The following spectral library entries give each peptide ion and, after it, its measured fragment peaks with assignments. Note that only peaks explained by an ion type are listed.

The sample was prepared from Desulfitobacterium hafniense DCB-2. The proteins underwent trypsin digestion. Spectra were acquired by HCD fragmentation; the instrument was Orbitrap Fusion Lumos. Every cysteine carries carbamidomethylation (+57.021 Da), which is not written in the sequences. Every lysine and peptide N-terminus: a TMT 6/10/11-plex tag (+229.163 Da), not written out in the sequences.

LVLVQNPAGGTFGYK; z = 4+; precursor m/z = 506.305
101.072 6 imm Q
120.082 63 imm F
136.077 53 imm Y
141.104 10 int PA-CO
169.099 10 int PA
198.090 4 int GGT-H2O
212.105 5 int NP
216.100 3 int GGT
226.121 8 int PAG
228.137 3 int VQ
230.173 22 cleaved tag
243.111 7 int QN
270.176 4 y2^2
283.143 9 int NPA
315.263 7 a1
343.258 22 b1
376.280 100 y1
384.192 4 int PAGGT
414.333 6 a2
442.328 54 b2
527.418 6 a3
539.345 38 y2
555.413 97 b3
596.367 69 y3
626.487 5 a4
654.482 53 b4
743.437 14 y4
754.547 3 a5
782.542 34 b5
844.485 3 y5
868.590 3 a6
879.559 6 b6-NH3
896.586 35 b6
901.507 3 y6
940.518 2 y7-H2O
958.529 11 y7
1029.566 5 y8
Confidence in the match: 99%